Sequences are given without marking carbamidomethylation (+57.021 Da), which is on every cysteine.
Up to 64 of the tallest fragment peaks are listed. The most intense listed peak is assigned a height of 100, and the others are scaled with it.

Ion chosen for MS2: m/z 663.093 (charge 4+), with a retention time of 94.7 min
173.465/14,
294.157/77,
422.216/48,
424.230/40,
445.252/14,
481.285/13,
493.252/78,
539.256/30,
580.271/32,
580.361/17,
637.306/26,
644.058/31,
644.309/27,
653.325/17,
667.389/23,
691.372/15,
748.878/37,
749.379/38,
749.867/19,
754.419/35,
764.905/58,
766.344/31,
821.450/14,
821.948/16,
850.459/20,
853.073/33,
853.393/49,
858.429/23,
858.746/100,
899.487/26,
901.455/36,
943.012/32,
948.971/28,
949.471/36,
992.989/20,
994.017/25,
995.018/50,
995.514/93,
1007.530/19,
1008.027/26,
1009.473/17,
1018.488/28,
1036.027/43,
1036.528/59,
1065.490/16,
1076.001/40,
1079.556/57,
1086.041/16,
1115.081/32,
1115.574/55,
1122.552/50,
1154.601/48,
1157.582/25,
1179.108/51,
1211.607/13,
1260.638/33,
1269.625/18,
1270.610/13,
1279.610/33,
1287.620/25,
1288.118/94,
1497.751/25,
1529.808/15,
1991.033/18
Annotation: {"y6": 653.33, "z2 +YK": 294.16, "z3 +Q": 422.22, "z4 +A": 493.25, "z6 +GS": 637.31, "z7 +E": 766.34, "z10 +GVS": 1009.47, "z11 +L": 1122.55, "z12 +F": 1269.63, "z14^2+ +NI": 748.88, "z17^2+ +M[+15.9949]RP": 948.97, "c4": 481.29, "c5 +V": 580.36, "c6 +S": 667.39, "c7 +S": 754.42, "c8 +M[+15.9949]": 901.46, "c10 +RP": 1154.60, "c12^2+ +NI": 691.37, "c13^2+ +F": 764.91, "c14^2+ +L": 821.45, "c16^2+ +GV": 899.49, "c17^2+ +S": 943.01, "c18^2+ +E": 1007.53, "c19^2+ +G": 1036.03, "c20^2+ +S": 1079.56, "c21^2+ +A": 1115.08, "c22^2+ +Q": 1179.11, "c23^2+ +Y": 1260.64, "z14+H": 1497.75, "z14^2+ 13C": 749.38, "c14^2+ 13C": 821.95, "z17^2+ 13C": 949.47, "c18^2+ 13C": 1008.03, "c19^2+ 13C": 1036.53, "c21^2+ 13C": 1115.57}
Call: LVNHVSSM[+15.9949]RPNIFLGVSEGSAQYK (0.99)
Modifications: oxidation on M8 | Chemical formula: C116H185N33O36S | Theoretical neutral mass: 2648.3381 Da | Share of listed intensity explained: 56% | Backbone bonds with an ion: 17 of 23 | From protein: Ryanodine receptor 2 (Ryr2, E9Q401) | Species: Mus musculus

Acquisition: In terms of species, the sample is from Mus musculus. Experimental condition: run type: fraction series; strain: C57BL/6; material: hippocampus; extract: synaptosome fraction; treatment: DSSO cross-linking; fraction: SCX fraction 18. The proteins had been digested by trypsin. The instrument was LTQ Orbitrap Elite, and the fragmentation method was ETD.